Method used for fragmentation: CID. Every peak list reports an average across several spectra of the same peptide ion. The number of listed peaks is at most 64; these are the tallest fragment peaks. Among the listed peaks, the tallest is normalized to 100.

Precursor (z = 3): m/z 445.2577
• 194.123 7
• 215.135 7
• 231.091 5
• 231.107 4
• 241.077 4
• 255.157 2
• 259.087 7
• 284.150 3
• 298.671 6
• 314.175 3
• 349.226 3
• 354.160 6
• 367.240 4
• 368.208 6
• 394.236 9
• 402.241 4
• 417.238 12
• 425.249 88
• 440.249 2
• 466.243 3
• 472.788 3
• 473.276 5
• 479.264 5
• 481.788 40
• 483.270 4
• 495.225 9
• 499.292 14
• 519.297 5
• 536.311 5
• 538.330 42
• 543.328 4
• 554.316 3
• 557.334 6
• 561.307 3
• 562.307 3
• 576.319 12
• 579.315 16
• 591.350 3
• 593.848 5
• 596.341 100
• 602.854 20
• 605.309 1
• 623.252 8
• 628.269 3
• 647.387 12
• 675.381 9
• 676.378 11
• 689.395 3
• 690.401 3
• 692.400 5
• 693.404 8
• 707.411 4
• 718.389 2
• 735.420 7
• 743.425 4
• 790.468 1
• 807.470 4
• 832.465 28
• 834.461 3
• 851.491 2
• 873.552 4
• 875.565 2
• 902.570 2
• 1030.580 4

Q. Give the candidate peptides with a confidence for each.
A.
1. EELLPRPPAGVR - 0.99

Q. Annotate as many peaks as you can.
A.
ion	m/z
y4	402.241
y5	499.292
y6	596.341
y6²⁺	298.671
y8²⁺	425.249
y9²⁺	481.788
y10²⁺	538.330
y11²⁺	602.854
b2	259.087
y3-NH3	314.175
y6-NH3	579.315
y7-NH3	735.420
y7-NH3²⁺	368.208
y8-NH3	832.465
y9-NH3²⁺	473.276
y11-H2O²⁺	593.848
b2-H2O	241.077
b3-H2O	354.160
a2	231.091
int(LPR)	367.240
int(PRPPA)	519.297
int(PRPPAG)	576.319